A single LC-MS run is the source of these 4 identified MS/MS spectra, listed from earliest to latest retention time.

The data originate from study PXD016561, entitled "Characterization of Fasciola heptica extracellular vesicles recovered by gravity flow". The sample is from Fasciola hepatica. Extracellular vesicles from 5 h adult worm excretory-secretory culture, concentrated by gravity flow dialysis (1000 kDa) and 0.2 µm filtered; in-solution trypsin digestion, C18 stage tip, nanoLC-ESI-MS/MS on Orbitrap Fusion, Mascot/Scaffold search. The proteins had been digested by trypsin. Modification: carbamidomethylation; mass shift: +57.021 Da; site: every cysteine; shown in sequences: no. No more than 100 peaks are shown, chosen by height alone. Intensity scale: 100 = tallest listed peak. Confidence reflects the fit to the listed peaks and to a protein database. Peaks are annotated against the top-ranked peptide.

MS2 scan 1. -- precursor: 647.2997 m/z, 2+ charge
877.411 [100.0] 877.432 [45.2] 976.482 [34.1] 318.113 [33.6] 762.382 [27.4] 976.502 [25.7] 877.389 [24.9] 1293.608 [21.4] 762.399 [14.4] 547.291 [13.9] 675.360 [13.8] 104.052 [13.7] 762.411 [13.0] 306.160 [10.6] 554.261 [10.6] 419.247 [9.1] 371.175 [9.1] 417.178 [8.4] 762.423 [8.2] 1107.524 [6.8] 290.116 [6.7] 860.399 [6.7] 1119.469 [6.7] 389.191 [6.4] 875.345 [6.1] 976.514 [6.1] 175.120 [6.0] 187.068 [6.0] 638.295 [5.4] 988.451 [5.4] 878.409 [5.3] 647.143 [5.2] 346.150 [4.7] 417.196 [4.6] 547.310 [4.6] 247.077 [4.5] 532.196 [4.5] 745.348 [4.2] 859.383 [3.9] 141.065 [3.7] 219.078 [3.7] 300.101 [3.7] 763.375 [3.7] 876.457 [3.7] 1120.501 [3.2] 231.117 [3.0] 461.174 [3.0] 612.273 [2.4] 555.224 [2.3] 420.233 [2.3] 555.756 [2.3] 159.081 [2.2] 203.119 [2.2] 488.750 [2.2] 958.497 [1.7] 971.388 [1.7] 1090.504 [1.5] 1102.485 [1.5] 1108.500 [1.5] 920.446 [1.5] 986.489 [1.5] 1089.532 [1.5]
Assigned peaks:
| m/z | ion |
|---|---|
| 877.411 | y_7 |
| 976.482 | y_8 |
| 318.113 | b_3 |
| 762.399 | y_6 |
| 675.360 | y_5 |
| 104.052 | imm(M) |
| 306.160 | y_2 |
| 554.261 | y_9 2+ |
| 419.247 | y_3 |
| 417.178 | b_4 |
| 1107.524 | y_9 |
| 290.116 | a_3 |
| 860.399 | y_7-NH3 |
| 1119.469 | b_10 |
| 875.345 | b_8 |
| 175.120 | y_1 |
| 187.068 | b_2 |
| 638.295 | p-H2O 2+ |
| 988.451 | b_9 |
| 878.409 | y_7 isotope |
| 547.310 | y_4 |
| 300.101 | b_3-H2O |
| 231.117 | internal MV |
| 203.119 | internal MV-CO |
| 488.750 | y_8 2+ |
| 958.497 | y_8-H2O |
| 1090.504 | y_9-NH3 |
| 1089.532 | y_9-H2O |
ID: ADMVDSQQLMR [99%]
Bond coverage: 9 of 10 | Taxon: Fasciola hepatica | Order taken from the database: A1-D2

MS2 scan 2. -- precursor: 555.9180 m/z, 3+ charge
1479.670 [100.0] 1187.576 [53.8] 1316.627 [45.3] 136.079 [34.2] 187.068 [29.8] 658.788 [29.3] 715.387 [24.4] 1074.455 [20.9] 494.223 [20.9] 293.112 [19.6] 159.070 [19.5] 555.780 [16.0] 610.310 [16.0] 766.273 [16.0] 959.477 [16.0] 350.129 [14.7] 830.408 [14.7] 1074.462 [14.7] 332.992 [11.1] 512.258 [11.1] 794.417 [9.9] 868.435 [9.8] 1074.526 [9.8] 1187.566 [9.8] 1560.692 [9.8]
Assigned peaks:
| m/z | ion |
|---|---|
| 1479.670 | y_12 |
| 1316.627 | y_11 |
| 187.068 | b_2 |
| 715.387 | y_6 |
| 293.112 | internal YE |
| 959.477 | y_8 |
| 350.129 | b_3 |
| 830.408 | y_7 |
| 1074.462 | y_9 |
| 512.258 | internal QVHF |
| 1187.566 | y_10 |
ID: DAYELDEDGQVHFK [90%]
Bond coverage: 7 of 13 | Taxon: Fasciola hepatica | Order taken from the database: D1-A2, G9-K14

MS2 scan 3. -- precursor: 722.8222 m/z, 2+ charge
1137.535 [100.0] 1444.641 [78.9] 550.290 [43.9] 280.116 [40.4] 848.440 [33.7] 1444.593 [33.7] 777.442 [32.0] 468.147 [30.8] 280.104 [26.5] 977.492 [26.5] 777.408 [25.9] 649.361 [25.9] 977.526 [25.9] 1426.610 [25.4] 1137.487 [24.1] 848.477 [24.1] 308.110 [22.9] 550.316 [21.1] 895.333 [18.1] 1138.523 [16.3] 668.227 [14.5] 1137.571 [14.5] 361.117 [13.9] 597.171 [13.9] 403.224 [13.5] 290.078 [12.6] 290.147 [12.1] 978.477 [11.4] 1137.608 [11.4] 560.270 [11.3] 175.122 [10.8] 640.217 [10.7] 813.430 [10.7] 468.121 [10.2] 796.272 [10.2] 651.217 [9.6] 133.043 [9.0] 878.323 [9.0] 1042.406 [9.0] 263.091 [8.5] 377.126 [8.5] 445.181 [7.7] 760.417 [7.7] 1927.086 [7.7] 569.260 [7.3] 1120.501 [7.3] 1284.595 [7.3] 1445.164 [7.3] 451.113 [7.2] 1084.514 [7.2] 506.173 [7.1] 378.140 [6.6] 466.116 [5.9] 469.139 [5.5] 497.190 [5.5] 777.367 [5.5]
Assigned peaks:
| m/z | ion |
|---|---|
| 1137.535 | y_9 |
| 550.290 | y_4 |
| 280.116 | a_2 |
| 977.492 | y_8 |
| 777.408 | y_6 |
| 649.361 | y_5 |
| 1137.487 | b_9-H2O |
| 848.477 | y_7 |
| 308.110 | b_2 |
| 895.333 | b_7 |
| 668.227 | b_5 |
| 361.117 | internal CEA |
| 597.171 | b_4 |
| 403.224 | y_3 |
| 290.078 | internal CE |
| 290.147 | y_2 |
| 560.270 | y_9-H2O 2+ |
| 175.122 | y_1 |
| 640.217 | a_5 |
| 796.272 | b_6 |
| 133.043 | a_1 |
| 878.323 | b_7-NH3 |
| 1042.406 | b_8 |
| 569.260 | y_9 2+ |
| 1120.501 | y_9-NH3 |
| 1284.595 | y_10 |
ID: CFCEAQVFIDR [99%]
Bond coverage: 10 of 10 | Taxon: Fasciola hepatica | Order taken from the database: none

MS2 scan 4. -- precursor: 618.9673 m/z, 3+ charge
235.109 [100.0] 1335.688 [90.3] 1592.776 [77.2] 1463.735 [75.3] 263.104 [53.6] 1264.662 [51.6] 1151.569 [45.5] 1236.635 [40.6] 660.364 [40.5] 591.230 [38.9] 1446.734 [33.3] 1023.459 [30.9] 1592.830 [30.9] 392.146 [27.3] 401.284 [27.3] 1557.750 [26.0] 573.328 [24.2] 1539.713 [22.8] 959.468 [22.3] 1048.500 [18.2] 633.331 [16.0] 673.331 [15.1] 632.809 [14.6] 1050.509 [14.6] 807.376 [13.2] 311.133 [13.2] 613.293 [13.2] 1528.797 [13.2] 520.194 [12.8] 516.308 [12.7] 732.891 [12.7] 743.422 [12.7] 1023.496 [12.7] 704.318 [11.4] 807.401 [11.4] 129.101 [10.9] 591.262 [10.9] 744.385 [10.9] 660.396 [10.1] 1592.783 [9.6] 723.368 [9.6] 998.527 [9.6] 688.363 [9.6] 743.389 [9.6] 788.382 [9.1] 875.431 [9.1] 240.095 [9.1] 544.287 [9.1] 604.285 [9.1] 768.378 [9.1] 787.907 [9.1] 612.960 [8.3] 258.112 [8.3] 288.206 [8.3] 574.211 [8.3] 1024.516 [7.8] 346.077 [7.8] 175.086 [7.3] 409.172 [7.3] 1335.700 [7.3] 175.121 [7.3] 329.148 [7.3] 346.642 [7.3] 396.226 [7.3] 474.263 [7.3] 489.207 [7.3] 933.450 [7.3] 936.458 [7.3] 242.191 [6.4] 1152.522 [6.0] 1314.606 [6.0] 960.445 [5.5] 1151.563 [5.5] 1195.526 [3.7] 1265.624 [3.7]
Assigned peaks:
| m/z | ion |
|---|---|
| 235.109 | a_2 |
| 1335.688 | y_12 |
| 1463.735 | y_13 |
| 263.104 | b_2 |
| 1264.662 | y_11 |
| 1151.569 | y_10 |
| 660.364 | y_6 |
| 591.230 | b_5 |
| 1446.734 | y_13-NH3 |
| 392.146 | b_3 |
| 401.284 | y_3 |
| 573.328 | y_5 |
| 1048.500 | b_9 |
| 613.293 | p-NH3 3+ |
| 1528.797 | y_14-CH4SO |
| 520.194 | b_4 |
| 516.308 | y_4 |
| 1023.496 | y_9 |
| 704.318 | b_6 |
| 807.401 | y_7 |
| 1592.783 | y_14 |
| 723.368 | y_13-H2O 2+ |
| 788.382 | y_14-NH3 2+ |
| 787.907 | y_14-H2O 2+ |
| 612.960 | p-H2O 3+ |
| 288.206 | y_2 |
| 574.211 | b_5-NH3 |
| 175.121 | y_1 |
| 936.458 | y_8 |
| 1195.526 | b_10 |
ID: DFEQALKSEM[Oxidation]SGDLLR [99%]
Bond coverage: 14 of 15 | Taxon: Fasciola hepatica | Order taken from the database: D1-F2